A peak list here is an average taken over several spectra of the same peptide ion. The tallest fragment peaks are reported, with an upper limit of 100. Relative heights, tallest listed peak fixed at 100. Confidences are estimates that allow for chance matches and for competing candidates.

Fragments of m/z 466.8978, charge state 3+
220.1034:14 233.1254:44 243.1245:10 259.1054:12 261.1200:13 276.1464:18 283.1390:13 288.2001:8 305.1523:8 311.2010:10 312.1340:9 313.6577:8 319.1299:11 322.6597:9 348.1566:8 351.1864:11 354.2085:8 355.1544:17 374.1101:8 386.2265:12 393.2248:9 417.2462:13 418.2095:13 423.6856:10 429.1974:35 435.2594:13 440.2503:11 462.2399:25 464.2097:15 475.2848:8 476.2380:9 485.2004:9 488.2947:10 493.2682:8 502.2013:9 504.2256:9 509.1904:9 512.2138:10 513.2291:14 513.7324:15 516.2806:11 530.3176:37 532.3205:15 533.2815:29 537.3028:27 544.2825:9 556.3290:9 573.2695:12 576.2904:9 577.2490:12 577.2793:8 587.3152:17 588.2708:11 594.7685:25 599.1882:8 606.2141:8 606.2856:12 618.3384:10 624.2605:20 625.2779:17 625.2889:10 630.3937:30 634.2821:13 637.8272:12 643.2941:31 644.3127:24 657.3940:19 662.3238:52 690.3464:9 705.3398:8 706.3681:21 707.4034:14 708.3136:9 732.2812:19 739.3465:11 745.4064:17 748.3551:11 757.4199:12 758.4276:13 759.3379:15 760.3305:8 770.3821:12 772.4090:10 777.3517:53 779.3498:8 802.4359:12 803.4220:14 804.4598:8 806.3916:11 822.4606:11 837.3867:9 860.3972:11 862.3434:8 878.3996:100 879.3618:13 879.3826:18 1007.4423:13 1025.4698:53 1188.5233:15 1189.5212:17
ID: LPYFTDEEKEK
Certainty: firm, 99%
Could also be: none in contention
Theoretical neutral mass: 1397.6715 Da | Explained intensity: 39% | Backbone bonds with an ion: 8 of 10 | Stretches of unproven order: E8-K9, E10-K11
Peak assignments: y2 = 276.1464 | y5-H2O 2+ = 322.6597 | internal-DEE = 374.1101 | y3-H2O = 386.2265 | y10 3+ = 429.1974 | internal-DEEK = 502.2013 | y8-H2O 2+ = 504.2256 | y8 2+ = 513.2291 | y8 2+ isotope = 513.7324 | y4 = 533.2815 | y9 2+ = 594.7685 | internal-PYFTD = 624.2605 | y10-H2O 2+ = 634.2821 | y10 2+ = 643.2941 | y5-H2O = 644.3127 | y5 = 662.3238 | y6-H2O = 759.3379 | y6-NH3 = 760.3305 | y6 = 777.3517 | y7-H2O = 860.3972 | y7 = 878.3996 | y8-H2O = 1007.4423 | y8 = 1025.4698 | y9 = 1188.5233 | y9 isotope = 1189.5212

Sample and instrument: Organism(s): Zea mays. Fragmentation technique: CID.